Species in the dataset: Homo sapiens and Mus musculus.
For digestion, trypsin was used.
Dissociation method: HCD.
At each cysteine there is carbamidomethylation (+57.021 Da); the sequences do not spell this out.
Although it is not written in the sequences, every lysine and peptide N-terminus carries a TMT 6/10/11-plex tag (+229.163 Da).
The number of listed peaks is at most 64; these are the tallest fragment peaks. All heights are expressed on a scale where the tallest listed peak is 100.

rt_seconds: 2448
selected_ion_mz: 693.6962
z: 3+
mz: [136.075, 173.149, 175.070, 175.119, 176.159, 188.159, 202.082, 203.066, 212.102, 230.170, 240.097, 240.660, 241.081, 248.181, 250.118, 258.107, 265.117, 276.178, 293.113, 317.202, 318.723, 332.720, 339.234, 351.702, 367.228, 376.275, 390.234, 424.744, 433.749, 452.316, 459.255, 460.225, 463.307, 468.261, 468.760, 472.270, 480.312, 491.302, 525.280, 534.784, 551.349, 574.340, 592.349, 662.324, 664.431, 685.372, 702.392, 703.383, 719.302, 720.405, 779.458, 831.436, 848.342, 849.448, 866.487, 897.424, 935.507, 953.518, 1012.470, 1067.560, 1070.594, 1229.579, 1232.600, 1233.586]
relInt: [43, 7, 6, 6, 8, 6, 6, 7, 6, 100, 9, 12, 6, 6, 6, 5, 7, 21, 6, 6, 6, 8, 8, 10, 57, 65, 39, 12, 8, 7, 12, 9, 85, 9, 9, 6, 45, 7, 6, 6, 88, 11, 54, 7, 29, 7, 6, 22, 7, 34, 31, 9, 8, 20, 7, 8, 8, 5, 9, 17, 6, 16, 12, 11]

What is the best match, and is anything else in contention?
HLAIDSSNYEQESK, 99%

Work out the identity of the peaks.
- y1, 376.28
- y2, 463.31
- y3, 592.35
- y4, 720.41
- y5, 849.45
- b1, 367.23
- b2, 480.31
- b2^2, 240.66
- b3, 551.35
- b3^2, 276.18
- b4, 664.43
- b4^2, 332.72
- b5, 779.46
- b5^2, 390.23
- b6, 866.49
- b6^2, 433.75
- b7, 953.52
- b8, 1067.56
- y3-18, 574.34
- y4-18, 702.39
- y4-17, 703.38
- y4-18^2, 351.70
- y5-18, 831.44
- b6-18^2, 424.74
- b7-18, 935.51
- b7-18^2, 468.26
- b8-18^2, 525.28
- a1, 339.23
- a2, 452.32
- internal-SS, 175.07
- internal-SN, 202.08
- internal-DS, 203.07
- internal-EQ-18, 240.10
- internal-EQ, 258.11
- internal-YE-28, 265.12
- internal-YE, 293.11
- immonium Y, 136.08
- tag ion, 230.17
- b7-18^2 13C, 468.76